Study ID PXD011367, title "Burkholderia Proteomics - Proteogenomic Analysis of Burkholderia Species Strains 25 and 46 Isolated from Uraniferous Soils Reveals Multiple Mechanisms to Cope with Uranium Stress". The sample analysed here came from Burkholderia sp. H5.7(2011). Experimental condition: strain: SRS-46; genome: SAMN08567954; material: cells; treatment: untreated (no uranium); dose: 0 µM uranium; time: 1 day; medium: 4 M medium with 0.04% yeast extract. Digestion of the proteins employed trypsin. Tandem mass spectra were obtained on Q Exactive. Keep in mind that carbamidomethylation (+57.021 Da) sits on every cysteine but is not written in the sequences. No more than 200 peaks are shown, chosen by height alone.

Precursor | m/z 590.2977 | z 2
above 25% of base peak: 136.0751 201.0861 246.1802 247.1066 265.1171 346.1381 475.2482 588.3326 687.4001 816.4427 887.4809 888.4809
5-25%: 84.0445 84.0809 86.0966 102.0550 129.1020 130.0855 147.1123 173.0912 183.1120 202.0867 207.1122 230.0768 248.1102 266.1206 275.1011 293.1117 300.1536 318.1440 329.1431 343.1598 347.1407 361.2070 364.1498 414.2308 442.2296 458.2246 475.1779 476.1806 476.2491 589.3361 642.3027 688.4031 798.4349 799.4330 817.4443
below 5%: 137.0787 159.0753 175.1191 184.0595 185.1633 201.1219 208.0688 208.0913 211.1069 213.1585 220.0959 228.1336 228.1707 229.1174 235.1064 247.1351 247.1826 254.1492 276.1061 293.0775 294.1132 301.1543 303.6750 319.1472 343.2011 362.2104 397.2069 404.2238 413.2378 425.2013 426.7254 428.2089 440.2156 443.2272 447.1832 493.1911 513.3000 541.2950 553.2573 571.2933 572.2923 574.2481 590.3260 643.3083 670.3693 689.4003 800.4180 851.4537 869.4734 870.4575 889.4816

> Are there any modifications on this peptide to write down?
No, there is none to report.

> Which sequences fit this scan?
{"EYAEVLNDVK": "high"}

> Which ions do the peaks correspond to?
147.1123 is y1+ +K; 246.1802 is y2+ +V; 361.2070 is y3+ +D; 475.2482 is y4+ +N; 588.3326 is y5+ +L; 687.4001 is y6+ +V; 816.4427 is y7+ +E; 887.4809 is y8+ +A; 293.1117 is b2+ +EY; 364.1498 is b3+ +A; 493.1911 is b4+ +E; 129.1020 is y1-H2O+; 130.0855 is y1-NH3+; 228.1707 is y2-H2O+; 458.2246 is y4-NH3+; 670.3693 is y6-NH3+; 798.4349 is y7-H2O+; 869.4734 is y8-H2O+; 870.4575 is y8-NH3+; 275.1011 is b2-H2O+; 346.1381 is b3-H2O+; 475.1779 is b4-H2O+; 574.2481 is b5-H2O+; 102.0550 is a1+; 265.1171 is a2+; 173.0912 is AE-CO internal; 185.1633 is VL-CO internal; 201.0861 is AE internal; 201.1219 is EV-CO internal; 207.1122 is YA-CO internal; 211.1069 is EV-H2O internal; 213.1585 is VL internal; 228.1336 is LN internal; 229.1174 is EV internal; 230.0768 is ND internal; 235.1064 is YA internal; 300.1536 is AEV internal; 329.1431 is NDV internal; 343.1598 is LND internal; 413.2378 is AEVL internal; 442.2296 is VLND internal; 84.0445 is imm E-H2O; 84.0809 is imm K-NH3; 86.0966 is imm L/I; 136.0751 is imm Y; 137.0787 is imm Y 13C; 247.1826 is y2+ 13C; 266.1206 is a2+ 13C; 276.1061 is b2-H2O+ 13C; 294.1132 is b2+ 13C; 301.1543 is AEV internal 13C; 347.1407 is b3-H2O+ 13C; 362.2104 is y3+ 13C; 476.1806 is b4-H2O+ 13C; 476.2491 is y4+ 13C; 589.3361 is y5+ 13C; 688.4031 is y6+ 13C; 689.4003 is y6+ 13C2; 799.4330 is y7-H2O+ 13C; 817.4443 is y7+ 13C; 888.4809 is y8+ 13C; 889.4816 is y8+ 13C2

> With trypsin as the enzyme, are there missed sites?
No missed sites.

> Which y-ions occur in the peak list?
y1, y2, y3, y4, y5, y6, y7 and y8.

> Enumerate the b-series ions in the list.
b2, b3 and b4.

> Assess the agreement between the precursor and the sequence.
The m/z should be 590.2982 in theory, so the error is -0.9 ppm.